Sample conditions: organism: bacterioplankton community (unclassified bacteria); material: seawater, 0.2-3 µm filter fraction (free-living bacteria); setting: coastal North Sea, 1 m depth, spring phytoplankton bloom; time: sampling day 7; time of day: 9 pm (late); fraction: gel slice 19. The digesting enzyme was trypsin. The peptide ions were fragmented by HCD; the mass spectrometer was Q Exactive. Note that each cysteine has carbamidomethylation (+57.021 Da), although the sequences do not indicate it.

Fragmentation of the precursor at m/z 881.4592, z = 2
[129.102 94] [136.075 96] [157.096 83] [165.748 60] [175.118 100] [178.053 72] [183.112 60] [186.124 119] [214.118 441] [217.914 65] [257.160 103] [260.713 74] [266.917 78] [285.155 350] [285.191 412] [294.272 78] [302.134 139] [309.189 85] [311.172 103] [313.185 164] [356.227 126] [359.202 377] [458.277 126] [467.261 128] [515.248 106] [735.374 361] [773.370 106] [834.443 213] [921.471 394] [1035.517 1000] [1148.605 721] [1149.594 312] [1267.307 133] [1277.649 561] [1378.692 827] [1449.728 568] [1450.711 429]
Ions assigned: y(1) (175.12) | y(3) (359.20) | y(6) (735.37) | y(7) (834.44) | y(8) (921.47) | y(9) (1035.52) | y(10) (1148.61) | y(11) (1277.65) | y(12) (1378.69) | y(13) (1449.73) | b(2) (157.10) | b(3) (214.12) | b(4) (313.19) | b(6)-18 (467.26) | a(2) (129.10) | a(3) (186.12) | a(4) (285.19) | GGVA internal (285.16) | ATE internal (302.13) | immonium Y (136.08)
Call: VGGVATEINSVNYVSPR
Posterior probability: 99%
Chemical formula: C76H124N22O26
Calculated monoisotopic mass: 1760.9057 Da
Error: -1.1 ppm
Intensity explained: 77%
Bonds covered: 12 of 16
Neutral mass: 1760.904 Da
Termini: one end was not made by the enzyme
Stretches of unproven order: V1-G2, N12-V14, S15-P16